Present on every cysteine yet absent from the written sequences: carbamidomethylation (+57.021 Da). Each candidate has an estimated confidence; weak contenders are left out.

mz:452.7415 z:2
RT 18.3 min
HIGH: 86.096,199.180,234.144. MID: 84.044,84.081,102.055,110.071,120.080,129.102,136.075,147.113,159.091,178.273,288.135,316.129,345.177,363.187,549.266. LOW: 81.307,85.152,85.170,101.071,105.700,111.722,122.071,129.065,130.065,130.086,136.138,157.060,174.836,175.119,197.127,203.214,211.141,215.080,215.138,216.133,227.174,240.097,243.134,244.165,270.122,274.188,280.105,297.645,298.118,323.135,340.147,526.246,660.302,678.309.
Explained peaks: 86.096 imm L/I, 199.180 a2, 234.144 y2, 84.044 imm E-H2O, 129.102 y1-H2O, 345.177 y3-H2O, 84.081 imm K-NH3, 102.055 imm E, 549.266 y4, 159.091 imm W, 147.113 y1, 363.187 y3, 288.135 int(EW-CO), 316.129 int(EW), 678.309 y5, 298.118 int(EW-H2O), 216.133 y2-H2O, 130.086 y1-NH3, 227.174 b2, 215.138 int(LE-CO), 660.302 y5-H2O, 243.134 int(LE)
Rank 1: LLEWESK
P(correct): 99%
Modified residues: none
Calculated monoisotopic mass: 903.4702 Da
Precursor error: -1.9 ppm
Intensity explained: 73%
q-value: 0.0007
Species: Homo sapiens
Peptide ends: one end was not made by the enzyme

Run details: Source species: Homo sapiens. Protein digestion was performed with trypsin. Spectra were acquired by HCD fragmentation; the instrument was Thermo Orbitrap Fusion Lumos Tribrid.